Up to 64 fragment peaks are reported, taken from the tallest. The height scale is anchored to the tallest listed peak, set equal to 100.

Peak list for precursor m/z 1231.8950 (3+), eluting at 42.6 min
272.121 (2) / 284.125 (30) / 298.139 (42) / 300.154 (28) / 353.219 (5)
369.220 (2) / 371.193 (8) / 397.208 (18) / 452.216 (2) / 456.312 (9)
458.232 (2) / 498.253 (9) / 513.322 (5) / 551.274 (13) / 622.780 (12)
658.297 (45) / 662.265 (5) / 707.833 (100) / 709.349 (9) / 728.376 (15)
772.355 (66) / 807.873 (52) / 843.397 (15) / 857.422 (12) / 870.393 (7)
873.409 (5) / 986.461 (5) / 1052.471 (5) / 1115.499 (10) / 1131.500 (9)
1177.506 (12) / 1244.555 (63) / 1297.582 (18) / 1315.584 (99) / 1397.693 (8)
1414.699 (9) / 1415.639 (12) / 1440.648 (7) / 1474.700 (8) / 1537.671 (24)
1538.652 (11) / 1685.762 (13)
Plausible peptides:
  LGLSLDEEEEEAVEAAVAETAPAEVTAGTSSM[+15.9949]EQVD	toss-up
Precursor neutral mass: 3692.663 Da
Marked peaks:
- y15+, 1537.671
- b7+, 728.376
- b8+ +E, 857.422
- b9+ +E, 986.461
- b10+ +E, 1115.499
- b11+ +E, 1244.555
- b12+ +A, 1315.584
- b16+, 1685.762
- b4-H2O+, 353.219
- b12-H2O+, 1297.582
- int(EAA), 272.121
- int(PAE), 298.139
- int(EAV), 300.154
- int(AVEA), 371.193
- int(PAEV), 397.208
- int(PAEVT), 498.253

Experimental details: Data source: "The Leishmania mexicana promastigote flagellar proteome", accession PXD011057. The sample under study is from Leishmania mexicana MHOM/GT/2001/U1103. The sample: run type: fraction series; time: promastigote stage; material: deflagellated cell bodies; extract: detergent-soluble (1% octylglucoside supernatant); fraction: gel slice 3. Protease used: trypsin. Instrument of acquisition: Q Exactive.